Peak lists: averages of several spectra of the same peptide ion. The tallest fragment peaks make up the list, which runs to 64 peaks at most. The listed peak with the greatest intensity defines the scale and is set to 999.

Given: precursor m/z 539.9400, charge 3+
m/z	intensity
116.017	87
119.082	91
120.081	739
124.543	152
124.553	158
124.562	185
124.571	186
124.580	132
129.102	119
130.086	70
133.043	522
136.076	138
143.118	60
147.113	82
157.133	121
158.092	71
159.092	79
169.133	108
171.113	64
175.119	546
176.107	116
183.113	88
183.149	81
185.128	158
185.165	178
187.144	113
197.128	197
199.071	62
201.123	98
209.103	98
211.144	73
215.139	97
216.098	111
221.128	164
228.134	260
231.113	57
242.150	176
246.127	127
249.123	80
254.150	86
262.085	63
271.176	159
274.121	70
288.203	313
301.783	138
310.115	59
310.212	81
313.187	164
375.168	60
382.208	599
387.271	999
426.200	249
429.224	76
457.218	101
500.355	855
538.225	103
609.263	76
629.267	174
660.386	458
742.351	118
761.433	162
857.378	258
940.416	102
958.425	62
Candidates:
1. FTAHGDLDTC(cam)IVIR [0.99]
PTMs: carbamidomethylation on C10
Molecular formula: C70H112N20O22S
Explained intensity: 56%
Protein: Anthranilate synthase component 1 (trpE, P00895)
Residues: 456-469
Organism: Escherichia coli
Annotated peaks: {"175.119": "y1", "288.203": "y2", "387.271": "y3", "500.355": "y4", "660.386": "y5", "761.433": "y6", "249.123": "b2", "457.218": "b4", "629.267": "b6", "742.351": "b7", "857.378": "b8", "958.425": "b9", "158.092": "y1-NH3", "271.176": "y2-NH3", "231.113": "b2-H2O", "940.416": "b9-H2O", "221.128": "a2", "429.224": "a4", "209.103": "AH internal", "246.127": "C(cam)I-CO internal", "262.085": "TC(cam) internal", "274.121": "C(cam)I internal", "310.115": "HGD internal", "375.168": "TC(cam)I internal", "120.081": "imm F", "133.043": "imm C(cam)"}

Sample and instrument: The sample analysed here came from Escherichia coli. The method of fragmentation was HCD.